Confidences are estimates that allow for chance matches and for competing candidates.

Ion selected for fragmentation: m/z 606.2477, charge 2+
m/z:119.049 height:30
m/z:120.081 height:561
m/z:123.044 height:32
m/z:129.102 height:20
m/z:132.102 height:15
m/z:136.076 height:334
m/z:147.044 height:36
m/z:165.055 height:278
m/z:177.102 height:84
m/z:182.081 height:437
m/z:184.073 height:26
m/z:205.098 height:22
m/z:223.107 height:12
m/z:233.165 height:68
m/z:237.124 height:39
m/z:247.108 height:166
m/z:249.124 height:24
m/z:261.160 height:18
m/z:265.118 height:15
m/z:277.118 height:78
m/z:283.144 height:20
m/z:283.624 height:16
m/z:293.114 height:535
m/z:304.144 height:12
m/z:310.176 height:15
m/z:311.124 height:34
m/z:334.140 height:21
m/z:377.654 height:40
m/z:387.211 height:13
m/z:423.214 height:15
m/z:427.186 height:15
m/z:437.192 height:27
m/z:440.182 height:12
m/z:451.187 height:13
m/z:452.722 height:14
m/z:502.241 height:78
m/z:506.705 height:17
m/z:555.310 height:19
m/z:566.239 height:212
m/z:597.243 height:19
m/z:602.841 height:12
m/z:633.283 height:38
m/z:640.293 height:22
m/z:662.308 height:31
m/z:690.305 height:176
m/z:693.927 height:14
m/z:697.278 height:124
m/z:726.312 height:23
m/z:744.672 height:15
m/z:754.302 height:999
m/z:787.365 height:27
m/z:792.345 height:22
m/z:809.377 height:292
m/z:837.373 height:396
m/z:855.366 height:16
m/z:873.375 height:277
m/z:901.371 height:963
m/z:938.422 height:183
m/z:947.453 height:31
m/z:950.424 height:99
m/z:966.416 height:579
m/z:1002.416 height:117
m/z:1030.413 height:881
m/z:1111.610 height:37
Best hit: RM[+15.9949]FDMGFEY
ID confidence: 0.99
Mods: oxidation on M2; Calculated monoisotopic mass: 1210.4787 Da; Matched intensity: 81%; Bond coverage: 6 of 8; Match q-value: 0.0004; From protein: ATP-dependent RNA helicase DDX42 (DDX42, Q86XP3); Location: 411-419; Observed mass: 1210.481 Da; Order not shown by the fragments: R1-M2, F3-D4
Identified fragments:
m/z 120.08: imm. F
m/z 136.08: imm. Y
m/z 177.10: GF-CO internal
m/z 182.08: y1
m/z 205.10: GF internal
m/z 249.12: FE-CO internal
m/z 277.12: FE internal
m/z 283.62: b4++
m/z 293.11: y2-H2O
m/z 304.14: b2
m/z 311.12: y2
m/z 334.14: GFE internal
m/z 377.65: b6++
m/z 387.21: b3-CH4SO
m/z 423.21: a3
m/z 440.18: y3-H2O
m/z 451.19: b7++
m/z 502.24: b4-CH4SO
m/z 506.71: b8-H2O++
m/z 566.24: b4
m/z 597.24: parent-H2O++
m/z 633.28: b5-CH4SO
m/z 690.31: b6-CH4SO
m/z 697.28: b5
m/z 726.31: a6
m/z 754.30: b6
m/z 837.37: b7-CH4SO
m/z 873.38: a7
m/z 901.37: b7
m/z 966.42: b8-CH4SO
m/z 1002.42: a8
m/z 1030.41: b8

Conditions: Sampled organism(s): Homo sapiens. Experimental condition: material: primary tumor tissue (colon); clinical group: colorectal adenocarcinoma; extract: HLA class I peptides (W6/32 immunoprecipitation). The spectra come from peptides that were not subjected to protease digestion. The instrument used was Orbitrap Ascend.